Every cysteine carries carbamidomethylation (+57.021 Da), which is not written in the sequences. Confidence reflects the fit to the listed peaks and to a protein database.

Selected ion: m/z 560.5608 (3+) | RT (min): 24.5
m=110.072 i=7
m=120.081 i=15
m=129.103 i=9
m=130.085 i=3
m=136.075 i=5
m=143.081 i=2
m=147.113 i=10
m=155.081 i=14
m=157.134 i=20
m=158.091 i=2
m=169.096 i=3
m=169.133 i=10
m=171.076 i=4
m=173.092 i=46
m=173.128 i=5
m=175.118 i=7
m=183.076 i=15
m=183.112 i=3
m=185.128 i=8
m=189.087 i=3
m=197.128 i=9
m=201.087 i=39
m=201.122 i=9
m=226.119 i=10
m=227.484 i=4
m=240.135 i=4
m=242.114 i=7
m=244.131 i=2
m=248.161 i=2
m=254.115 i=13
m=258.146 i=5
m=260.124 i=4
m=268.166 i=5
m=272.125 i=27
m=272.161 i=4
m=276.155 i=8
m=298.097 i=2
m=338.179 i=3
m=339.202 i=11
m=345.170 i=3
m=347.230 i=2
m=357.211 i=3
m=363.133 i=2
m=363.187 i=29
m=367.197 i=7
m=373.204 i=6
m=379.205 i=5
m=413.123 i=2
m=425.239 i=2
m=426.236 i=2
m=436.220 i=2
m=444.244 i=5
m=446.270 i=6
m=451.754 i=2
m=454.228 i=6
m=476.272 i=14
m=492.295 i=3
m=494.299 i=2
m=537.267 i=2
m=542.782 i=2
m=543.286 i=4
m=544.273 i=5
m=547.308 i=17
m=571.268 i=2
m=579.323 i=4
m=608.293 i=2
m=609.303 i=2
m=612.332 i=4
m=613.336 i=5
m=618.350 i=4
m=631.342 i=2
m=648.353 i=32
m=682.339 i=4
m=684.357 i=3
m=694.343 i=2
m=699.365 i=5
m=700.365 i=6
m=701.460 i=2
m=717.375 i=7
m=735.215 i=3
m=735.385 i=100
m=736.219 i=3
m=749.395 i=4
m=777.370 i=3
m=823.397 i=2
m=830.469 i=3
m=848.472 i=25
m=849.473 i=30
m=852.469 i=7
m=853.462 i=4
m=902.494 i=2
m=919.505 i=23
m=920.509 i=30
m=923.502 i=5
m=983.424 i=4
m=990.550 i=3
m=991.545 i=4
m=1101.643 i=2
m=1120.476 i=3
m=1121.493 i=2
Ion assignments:
| m/z | ion |
|---|---|
| 110.07 | H immonium |
| 120.08 | F immonium |
| 158.09 | y1-NH3 |
| 175.12 | y1 |
| 379.21 | y3 |
| 492.30 | y4 |
| 579.32 | y5 |
| 694.34 | y6 |
| 823.40 | y7 |
| 983.42 | y8 |
| 1120.48 | y9 |
Interpretation: FDCHHCEDSLFGR
P(correct): 90%
Close rivals: none in contention
Matched intensity: 7%; Cleavages seen: 8 of 12; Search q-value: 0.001; From protein: Four and a half LIM domains protein 2 (FHL2, Q2KI95); Protein positions: 5-17; Order not shown by the fragments: F1-H4, F11-G12
Another precursor seems to contribute: EAALSTALSEK, 2+, precursor 560.30. Ions: y1 147.11, b2 201.09, b3 272.13, y2 276.16, y3 363.19, y4 476.27, y5 547.31, y6 648.35, y7 735.39, y8 848.47, y9 919.51

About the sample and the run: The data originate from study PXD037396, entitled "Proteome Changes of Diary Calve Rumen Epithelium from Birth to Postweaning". Sampled organism(s): Bos taurus. Protease: trypsin. The fragmentation method was HCD, and the measurements were made on Q Exactive HF.